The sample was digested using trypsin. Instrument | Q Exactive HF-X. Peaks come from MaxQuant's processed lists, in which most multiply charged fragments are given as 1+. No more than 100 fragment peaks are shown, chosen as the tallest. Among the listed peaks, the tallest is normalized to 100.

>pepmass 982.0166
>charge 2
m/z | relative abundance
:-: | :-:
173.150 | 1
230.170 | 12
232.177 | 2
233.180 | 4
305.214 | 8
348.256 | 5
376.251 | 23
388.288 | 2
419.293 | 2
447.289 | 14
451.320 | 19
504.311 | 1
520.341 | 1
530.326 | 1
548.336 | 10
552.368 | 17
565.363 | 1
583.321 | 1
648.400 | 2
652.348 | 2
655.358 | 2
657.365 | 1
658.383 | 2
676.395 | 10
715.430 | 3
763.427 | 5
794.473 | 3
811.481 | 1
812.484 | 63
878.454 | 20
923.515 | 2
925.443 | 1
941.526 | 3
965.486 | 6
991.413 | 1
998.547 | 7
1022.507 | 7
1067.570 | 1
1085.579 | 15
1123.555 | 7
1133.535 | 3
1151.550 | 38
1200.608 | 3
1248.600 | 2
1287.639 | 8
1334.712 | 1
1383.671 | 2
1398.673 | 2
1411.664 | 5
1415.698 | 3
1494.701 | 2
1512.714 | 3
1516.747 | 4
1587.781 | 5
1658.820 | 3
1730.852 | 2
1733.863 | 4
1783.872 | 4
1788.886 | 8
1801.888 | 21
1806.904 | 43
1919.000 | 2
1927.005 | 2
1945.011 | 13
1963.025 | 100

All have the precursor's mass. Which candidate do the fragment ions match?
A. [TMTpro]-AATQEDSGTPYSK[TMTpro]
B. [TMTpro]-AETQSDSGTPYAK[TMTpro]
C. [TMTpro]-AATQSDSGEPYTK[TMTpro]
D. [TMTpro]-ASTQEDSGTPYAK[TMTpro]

Answer: C

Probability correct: 99%
Annotated peaks:
305.21 → intact tag
348.26 → a1
376.25 → b1
419.29 → a2
447.29 → b2
451.32 → y1
520.34 → a3
530.33 → b3-H2O
548.34 → b3
552.37 → y2
648.40 → a4
658.38 → b4-H2O
676.40 → b4
715.43 → y3
763.43 → b5
794.47 → y4-H2O
812.48 → y4
878.45 → b6
923.52 → y5-H2O
941.53 → y5
965.49 → b7
998.55 → y6
1022.51 → b8
1067.57 → y7-H2O
1085.58 → y7
1123.56 → a9
1133.54 → b9-H2O
1151.55 → b9
1200.61 → y8
1248.60 → b10
1287.64 → y9
1383.67 → a11
1398.67 → y10-NH3
1411.66 → b11
1415.70 → y10
1494.70 → b12-H2O
1512.71 → b12
1516.75 → y11
1587.78 → y12
1963.03 → prec